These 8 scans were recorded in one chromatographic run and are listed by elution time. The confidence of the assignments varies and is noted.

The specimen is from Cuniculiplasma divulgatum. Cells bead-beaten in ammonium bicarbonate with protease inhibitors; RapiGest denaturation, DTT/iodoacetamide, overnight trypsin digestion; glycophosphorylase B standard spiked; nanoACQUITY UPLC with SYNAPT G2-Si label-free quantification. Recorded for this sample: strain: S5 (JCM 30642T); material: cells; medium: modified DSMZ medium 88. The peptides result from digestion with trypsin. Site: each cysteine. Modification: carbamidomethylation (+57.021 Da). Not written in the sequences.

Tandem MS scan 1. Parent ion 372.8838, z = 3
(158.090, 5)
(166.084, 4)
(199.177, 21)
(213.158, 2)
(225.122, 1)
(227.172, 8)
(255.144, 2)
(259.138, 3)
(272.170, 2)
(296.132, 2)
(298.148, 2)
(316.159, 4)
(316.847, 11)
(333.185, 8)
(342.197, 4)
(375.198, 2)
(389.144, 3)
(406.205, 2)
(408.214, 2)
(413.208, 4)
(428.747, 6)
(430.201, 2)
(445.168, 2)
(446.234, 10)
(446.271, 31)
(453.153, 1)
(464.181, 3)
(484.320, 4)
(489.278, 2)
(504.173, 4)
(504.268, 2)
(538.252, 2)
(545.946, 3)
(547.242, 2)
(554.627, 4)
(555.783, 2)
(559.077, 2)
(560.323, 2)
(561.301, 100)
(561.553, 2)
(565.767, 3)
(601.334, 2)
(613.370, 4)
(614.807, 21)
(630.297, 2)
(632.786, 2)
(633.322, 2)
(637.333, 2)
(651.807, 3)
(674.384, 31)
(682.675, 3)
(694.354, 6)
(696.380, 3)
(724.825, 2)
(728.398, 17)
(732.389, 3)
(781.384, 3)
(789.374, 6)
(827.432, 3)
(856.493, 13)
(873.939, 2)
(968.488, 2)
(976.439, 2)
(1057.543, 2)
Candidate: FLKDEVIPR
Reliability: probable, 90%
Calculated monoisotopic mass: 1115.6339 Da; Intensity explained: 14%; Cleavages seen: 6 of 8
Annotated peaks: 272.17 y2 | 484.32 y4 | 613.37 y5 | 728.40 y6 | 856.49 y7 | 428.75 y7 2+ | 633.32 b5 | 732.39 b6 | 158.09 y1-NH3 | 255.14 y2-NH3

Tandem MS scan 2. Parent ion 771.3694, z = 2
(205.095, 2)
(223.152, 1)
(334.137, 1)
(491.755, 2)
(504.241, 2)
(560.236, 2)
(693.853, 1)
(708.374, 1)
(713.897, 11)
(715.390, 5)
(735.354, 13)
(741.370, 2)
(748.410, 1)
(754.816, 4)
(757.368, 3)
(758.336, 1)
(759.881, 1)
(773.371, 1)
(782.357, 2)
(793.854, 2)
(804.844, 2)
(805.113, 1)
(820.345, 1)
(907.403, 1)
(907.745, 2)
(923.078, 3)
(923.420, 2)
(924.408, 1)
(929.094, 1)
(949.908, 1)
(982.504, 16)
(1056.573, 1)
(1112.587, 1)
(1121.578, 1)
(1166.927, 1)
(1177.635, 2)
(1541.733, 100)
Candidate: FGEPEPYPSYSIR
Reliability: probable, 90%
Calculated monoisotopic mass: 1540.7198 Da; Intensity explained: 12%; Cleavages seen: 4 of 12
Annotated peaks: 982.50 y8 | 491.76 y8 2+ | 205.10 b2 | 334.14 b3 | 560.24 b5 | 820.35 b7

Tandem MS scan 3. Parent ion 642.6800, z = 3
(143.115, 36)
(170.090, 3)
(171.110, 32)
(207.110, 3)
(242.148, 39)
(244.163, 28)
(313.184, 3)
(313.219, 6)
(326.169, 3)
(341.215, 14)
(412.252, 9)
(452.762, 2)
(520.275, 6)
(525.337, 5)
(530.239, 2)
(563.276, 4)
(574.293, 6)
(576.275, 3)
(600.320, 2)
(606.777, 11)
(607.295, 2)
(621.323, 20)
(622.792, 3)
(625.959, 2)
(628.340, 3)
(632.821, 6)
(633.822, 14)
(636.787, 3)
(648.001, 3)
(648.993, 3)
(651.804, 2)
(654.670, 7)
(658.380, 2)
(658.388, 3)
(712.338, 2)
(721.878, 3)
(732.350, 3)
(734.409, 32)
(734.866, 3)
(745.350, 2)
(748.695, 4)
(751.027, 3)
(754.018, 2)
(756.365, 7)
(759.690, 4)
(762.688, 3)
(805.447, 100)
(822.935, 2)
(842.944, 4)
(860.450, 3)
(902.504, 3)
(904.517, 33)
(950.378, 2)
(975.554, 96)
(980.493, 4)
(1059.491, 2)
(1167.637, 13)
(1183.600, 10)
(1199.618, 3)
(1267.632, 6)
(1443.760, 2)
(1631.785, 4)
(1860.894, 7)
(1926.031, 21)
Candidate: LQEIGAVNQLAEEDLKR
Reliability: possible, 60%
Annotated peaks: 860.45 y7 | 721.88 y13 2+ | 842.94 y15 2+ | 242.15 b2 | 1926.03 prec

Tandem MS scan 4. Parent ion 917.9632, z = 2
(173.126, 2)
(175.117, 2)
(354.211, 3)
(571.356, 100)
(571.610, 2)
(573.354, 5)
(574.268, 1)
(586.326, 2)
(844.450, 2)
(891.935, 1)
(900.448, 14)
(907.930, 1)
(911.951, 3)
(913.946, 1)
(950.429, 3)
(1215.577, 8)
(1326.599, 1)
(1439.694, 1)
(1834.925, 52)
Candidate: VSSGLESMSIGEQEILR
Reliability: possible, 60%
Annotated peaks: 175.12 y1 | 844.45 y7 | 1834.93 prec

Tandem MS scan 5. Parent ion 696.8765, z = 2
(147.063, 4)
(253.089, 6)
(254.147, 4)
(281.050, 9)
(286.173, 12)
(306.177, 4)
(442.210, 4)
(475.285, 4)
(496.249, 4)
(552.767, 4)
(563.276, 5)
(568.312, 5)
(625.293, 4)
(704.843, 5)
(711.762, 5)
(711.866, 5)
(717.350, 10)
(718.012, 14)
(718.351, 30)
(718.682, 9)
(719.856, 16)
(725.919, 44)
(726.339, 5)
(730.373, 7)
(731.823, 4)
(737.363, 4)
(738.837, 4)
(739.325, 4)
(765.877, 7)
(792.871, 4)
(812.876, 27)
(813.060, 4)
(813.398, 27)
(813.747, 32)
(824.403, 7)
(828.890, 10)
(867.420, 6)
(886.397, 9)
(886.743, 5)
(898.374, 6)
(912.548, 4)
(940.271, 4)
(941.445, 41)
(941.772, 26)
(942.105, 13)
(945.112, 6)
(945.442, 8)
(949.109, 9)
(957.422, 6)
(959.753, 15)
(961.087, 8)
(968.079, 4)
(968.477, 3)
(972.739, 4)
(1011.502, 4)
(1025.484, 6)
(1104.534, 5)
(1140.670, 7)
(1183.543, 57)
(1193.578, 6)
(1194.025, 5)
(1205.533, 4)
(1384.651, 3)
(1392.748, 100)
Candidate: HDPLNDIINTIK
Reliability: possible, 60%
Annotated peaks: 475.29 y4 | 1140.67 y10 | 253.09 b2 | 1392.75 prec

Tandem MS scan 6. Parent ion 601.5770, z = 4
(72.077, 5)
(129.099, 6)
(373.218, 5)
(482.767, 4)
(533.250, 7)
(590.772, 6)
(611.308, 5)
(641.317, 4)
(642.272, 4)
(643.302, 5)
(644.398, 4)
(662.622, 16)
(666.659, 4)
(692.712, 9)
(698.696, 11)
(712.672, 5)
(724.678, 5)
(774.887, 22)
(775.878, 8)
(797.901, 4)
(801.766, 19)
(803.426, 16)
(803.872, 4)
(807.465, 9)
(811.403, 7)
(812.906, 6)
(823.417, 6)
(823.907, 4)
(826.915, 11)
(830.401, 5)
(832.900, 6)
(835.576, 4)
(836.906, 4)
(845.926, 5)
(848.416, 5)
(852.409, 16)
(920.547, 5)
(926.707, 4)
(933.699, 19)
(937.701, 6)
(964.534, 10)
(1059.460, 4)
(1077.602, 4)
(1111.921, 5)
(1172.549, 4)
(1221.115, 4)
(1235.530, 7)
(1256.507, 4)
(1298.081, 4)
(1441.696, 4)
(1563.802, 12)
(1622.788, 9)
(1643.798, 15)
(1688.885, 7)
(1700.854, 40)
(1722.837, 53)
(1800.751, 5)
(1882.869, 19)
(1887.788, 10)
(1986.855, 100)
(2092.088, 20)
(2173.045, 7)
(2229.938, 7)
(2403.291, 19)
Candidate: ESIPEATEILDKIPVITHNQR
Reliability: possible, 60%
Annotated peaks: 964.53 y8 | 482.77 y8 2+ | 1077.60 y9 | 801.77 prec 3+ | 2403.29 prec

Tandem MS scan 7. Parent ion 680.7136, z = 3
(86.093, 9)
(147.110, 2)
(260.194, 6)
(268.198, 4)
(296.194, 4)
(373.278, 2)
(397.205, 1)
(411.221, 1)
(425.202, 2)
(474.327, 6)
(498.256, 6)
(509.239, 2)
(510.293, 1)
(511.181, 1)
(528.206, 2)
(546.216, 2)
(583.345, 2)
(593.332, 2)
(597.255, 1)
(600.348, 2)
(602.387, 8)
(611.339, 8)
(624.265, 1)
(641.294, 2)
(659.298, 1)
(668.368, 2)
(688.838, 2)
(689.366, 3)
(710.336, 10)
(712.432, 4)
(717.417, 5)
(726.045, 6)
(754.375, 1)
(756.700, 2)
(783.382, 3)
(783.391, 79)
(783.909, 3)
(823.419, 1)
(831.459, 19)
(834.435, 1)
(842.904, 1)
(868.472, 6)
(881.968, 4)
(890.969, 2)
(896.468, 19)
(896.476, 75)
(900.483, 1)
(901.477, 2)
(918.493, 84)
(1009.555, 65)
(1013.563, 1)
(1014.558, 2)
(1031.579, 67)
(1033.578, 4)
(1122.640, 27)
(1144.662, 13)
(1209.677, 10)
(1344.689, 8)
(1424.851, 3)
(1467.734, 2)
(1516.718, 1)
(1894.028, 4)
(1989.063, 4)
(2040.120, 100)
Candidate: LELSAPISDWKLQADLIK
Reliability: possible, 60%
Annotated peaks: 147.11 y1 | 260.19 y2 | 373.28 y3 | 611.34 b6 | 834.44 b15 2+ | 890.97 b16 2+ | 1894.03 b17 | 593.33 b6-H2O | 668.37 b12-H2O 2+ | 881.97 b16-H2O 2+ | 2040.12 prec | 86.09 immonium L/I

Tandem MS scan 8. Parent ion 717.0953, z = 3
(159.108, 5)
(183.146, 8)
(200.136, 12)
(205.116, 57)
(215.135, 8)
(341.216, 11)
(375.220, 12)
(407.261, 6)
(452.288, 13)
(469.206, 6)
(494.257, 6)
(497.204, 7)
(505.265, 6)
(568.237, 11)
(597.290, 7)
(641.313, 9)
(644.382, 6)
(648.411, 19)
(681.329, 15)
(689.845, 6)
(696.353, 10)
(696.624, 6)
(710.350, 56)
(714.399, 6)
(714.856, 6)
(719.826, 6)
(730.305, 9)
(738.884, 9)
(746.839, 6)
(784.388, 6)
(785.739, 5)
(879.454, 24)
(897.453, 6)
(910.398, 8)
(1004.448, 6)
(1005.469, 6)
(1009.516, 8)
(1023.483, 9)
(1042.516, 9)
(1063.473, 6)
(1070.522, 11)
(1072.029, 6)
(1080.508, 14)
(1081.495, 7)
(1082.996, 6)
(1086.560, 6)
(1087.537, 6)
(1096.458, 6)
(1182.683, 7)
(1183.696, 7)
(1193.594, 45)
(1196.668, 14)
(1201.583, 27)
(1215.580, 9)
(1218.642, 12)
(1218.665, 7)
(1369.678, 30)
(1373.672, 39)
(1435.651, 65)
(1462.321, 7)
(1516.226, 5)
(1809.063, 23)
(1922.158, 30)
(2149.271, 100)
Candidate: NLLDTSIQLVVNKPGLVIGR
Reliability: possible, 60%
Annotated peaks: 1809.06 y17 | 1922.16 y18 | 341.22 b3 | 1196.67 b11 | 200.14 a2 | 2149.27 prec